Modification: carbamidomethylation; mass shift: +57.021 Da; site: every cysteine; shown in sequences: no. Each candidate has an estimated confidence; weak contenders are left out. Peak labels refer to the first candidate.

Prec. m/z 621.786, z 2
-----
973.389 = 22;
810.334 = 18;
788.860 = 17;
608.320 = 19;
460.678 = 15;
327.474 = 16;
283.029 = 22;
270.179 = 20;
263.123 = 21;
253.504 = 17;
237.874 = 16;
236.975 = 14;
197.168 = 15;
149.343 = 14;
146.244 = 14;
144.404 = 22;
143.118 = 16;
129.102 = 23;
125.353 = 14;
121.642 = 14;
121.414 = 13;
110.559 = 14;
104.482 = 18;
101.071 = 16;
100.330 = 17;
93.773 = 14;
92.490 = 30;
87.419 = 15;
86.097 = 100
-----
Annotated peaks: y7 810.334, y8 +Y 973.389, b3 +VGI 270.179, a2 129.102, immonium L/I 86.097, immonium Q 101.071
Top hit: VGIYDAQSDM(ox)K (60%)

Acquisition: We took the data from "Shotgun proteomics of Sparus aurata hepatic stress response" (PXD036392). Source species: Sparus aurata. The protease used was trypsin. Instrument | Q Exactive.